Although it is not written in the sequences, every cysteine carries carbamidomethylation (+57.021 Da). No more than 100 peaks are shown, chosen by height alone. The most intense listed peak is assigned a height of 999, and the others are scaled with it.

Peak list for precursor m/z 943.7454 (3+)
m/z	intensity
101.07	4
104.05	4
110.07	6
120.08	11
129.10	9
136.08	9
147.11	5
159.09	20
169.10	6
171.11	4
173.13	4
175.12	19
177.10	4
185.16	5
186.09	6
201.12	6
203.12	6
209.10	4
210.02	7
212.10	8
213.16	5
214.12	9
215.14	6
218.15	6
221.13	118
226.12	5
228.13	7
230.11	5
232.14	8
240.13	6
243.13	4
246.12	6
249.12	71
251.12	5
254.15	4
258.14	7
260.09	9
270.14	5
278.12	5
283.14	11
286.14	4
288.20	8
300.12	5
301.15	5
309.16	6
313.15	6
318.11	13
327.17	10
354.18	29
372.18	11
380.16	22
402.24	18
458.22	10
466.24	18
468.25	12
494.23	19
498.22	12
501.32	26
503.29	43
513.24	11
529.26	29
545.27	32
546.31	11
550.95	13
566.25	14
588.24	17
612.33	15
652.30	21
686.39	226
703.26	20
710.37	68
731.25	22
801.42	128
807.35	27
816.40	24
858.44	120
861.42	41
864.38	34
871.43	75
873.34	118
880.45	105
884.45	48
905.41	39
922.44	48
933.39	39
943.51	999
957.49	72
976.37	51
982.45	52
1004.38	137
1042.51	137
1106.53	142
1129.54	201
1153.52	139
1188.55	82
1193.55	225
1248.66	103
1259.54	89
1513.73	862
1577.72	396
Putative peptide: TFMADFEDSHAPTWSGTM(ox)DGQVNLR, fairly confident
Modified residues: oxidation on M18; Formula: C121H177N33O42S2; Mass error: -0.9 ppm; Explained intensity: 41%; Cleavages seen: 11 of 24; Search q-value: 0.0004; Neutral mass: 2828.214 Da
Explained peaks: [(175.12, "y1+"), (288.20, "y2+"), (402.24, "y3+"), (501.32, "y4+"), (686.39, "y6+"), (801.42, "y7+"), (1106.53, "y10+"), (1193.55, "y11+"), (1577.72, "y14+"), (249.12, "b2+"), (380.16, "b3+"), (612.33, "y5-NH3+"), (1513.73, "y14-CH4SO+"), (221.13, "a2+"), (270.14, "internal APT"), (318.11, "internal MAD"), (101.07, "immonium Q"), (104.05, "immonium M"), (110.07, "immonium H"), (120.08, "immonium F"), (159.09, "immonium W")]

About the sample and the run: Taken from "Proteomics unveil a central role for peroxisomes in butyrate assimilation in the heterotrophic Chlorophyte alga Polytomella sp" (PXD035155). Species: Polytomella sp. SAG 198.80. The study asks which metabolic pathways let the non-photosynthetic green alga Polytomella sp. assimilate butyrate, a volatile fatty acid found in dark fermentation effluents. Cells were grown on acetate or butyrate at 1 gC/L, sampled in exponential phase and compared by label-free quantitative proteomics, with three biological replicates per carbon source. Experimental condition: strain: SAG 198.80; material: cells; medium: HBP medium with butyrate (1 gC/L); time: exponential growth phase. Proteins were cut into peptides with trypsin. The mass spectrometer was Q Exactive HF.